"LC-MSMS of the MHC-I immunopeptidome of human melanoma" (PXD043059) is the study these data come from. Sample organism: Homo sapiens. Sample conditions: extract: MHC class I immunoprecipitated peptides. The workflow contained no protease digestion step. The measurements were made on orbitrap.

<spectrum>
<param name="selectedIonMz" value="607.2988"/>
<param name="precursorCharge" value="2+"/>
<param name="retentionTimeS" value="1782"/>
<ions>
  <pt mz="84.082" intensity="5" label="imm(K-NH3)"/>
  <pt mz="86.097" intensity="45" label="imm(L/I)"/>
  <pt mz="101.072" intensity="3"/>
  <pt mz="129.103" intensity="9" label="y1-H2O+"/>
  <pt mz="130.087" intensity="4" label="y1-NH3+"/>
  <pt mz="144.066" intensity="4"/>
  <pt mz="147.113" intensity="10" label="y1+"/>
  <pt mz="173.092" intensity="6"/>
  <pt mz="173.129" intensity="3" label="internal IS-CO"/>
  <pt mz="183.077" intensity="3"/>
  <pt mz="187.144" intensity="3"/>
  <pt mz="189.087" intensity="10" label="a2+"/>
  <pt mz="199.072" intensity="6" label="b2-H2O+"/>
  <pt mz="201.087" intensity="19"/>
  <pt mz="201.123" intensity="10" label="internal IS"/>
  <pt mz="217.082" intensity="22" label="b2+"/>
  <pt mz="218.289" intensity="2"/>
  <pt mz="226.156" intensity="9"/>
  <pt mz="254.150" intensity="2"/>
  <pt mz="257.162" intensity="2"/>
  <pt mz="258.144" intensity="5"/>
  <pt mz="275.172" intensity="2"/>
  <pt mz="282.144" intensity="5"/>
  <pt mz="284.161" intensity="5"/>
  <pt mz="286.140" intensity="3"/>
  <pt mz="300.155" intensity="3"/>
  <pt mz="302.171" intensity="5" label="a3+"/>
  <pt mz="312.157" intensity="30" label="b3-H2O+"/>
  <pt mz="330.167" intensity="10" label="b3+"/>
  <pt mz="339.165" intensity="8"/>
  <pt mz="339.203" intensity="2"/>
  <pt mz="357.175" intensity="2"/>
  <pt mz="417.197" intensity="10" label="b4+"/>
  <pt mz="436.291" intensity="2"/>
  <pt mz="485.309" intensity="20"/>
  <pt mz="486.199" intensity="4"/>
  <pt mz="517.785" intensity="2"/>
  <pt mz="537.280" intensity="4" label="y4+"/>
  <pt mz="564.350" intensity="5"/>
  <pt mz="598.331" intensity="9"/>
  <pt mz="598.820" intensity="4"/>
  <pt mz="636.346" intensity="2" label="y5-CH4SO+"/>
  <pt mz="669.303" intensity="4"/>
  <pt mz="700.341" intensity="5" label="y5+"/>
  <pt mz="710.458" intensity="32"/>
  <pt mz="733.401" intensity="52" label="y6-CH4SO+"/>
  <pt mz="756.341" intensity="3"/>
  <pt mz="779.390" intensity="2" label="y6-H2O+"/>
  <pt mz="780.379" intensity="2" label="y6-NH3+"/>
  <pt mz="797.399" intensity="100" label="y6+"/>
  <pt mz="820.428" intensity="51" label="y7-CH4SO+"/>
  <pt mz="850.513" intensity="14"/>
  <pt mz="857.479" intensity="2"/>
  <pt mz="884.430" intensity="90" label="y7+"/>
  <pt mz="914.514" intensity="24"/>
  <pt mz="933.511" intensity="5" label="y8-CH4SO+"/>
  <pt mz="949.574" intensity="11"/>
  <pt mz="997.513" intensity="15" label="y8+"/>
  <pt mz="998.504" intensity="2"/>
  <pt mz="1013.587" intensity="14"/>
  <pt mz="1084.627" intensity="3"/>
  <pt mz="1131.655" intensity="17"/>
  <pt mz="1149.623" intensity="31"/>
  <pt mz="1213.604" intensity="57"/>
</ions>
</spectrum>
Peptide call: DTISPYSRM(+15.99)K (99%)
Chemical formula: C51H84N14O18S | Calculated mass: 1212.5809 Da | Mass error: +1.8 ppm | Bonds covered: 6 of 9 | Protein's organism: Homo sapiens | Precursor neutral mass: 1212.583 Da
Further peaks fit a co-eluting peptide: EAVGM(+15.99)PKPLQK, charge 2, m/z 607.34; its peaks: b2+ 201.09, y2+ 275.17, b3+ 300.16, b4+ 357.18, y4+ 485.31, y6+ 710.46, y8+ 914.51, y9+ 1013.59